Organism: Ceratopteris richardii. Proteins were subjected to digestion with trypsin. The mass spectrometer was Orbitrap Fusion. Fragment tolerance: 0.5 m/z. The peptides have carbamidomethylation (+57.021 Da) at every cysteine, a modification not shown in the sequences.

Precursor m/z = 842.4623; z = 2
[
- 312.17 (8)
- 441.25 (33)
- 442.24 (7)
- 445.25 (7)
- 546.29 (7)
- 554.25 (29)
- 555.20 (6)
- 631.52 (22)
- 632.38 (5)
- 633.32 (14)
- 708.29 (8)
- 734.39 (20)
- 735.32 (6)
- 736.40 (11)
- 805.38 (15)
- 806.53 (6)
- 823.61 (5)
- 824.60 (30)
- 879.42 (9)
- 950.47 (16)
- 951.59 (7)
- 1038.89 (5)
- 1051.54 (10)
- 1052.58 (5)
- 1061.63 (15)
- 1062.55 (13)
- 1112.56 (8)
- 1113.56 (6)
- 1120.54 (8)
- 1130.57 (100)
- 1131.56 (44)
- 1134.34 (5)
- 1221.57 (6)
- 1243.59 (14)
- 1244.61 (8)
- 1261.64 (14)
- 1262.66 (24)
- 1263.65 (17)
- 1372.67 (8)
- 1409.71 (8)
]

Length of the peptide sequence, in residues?
Length: 16 residues.

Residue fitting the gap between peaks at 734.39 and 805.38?
The gap comes to 70.99. The residue that fits is alanine (A), residue mass 71.04.

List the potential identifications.
(ac)-AVVELPDLATSTGLQK
P(correct): 0.99

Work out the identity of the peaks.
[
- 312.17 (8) b3
- 441.25 (33) b4
- 442.24 (7) b4 M+1
- 445.25 (7) y4
- 546.29 (7) y5
- 554.25 (29) b5
- 555.20 (6) b5 M+1
- 631.52 (22) ?
- 632.38 (5) ?
- 633.32 (14) y6 or b6-H2O
- 708.29 (8) ?
- 734.39 (20) y7
- 735.32 (6) y7 M+1
- 736.40 (11) y14^2+
- 805.38 (15) y8
- 806.53 (6) y8 M+1
- 823.61 (5) ?
- 824.60 (30) ?
- 879.42 (9) b8
- 950.47 (16) b9
- 951.59 (7) b9 M+1
- 1038.89 (5) ?
- 1051.54 (10) b10
- 1052.58 (5) b10 M+1
- 1061.63 (15) ?
- 1062.55 (13) ?
- 1112.56 (8) y11-H2O
- 1113.56 (6) ?
- 1120.54 (8) b11-H2O
- 1130.57 (100) y11
- 1131.56 (44) y11 M+1
- 1134.34 (5) ?
- 1221.57 (6) b12-H2O
- 1243.59 (14) y12
- 1244.61 (8) y12 M+1
- 1261.64 (14) ?
- 1262.66 (24) ?
- 1263.65 (17) ?
- 1372.67 (8) y13
- 1409.71 (8) b14
]

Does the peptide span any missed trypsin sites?
No.

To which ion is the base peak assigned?
Assignment for m/z 1130.57: y11, i.e. the last 11 residues (PDLATSTGLQK), charge 1+.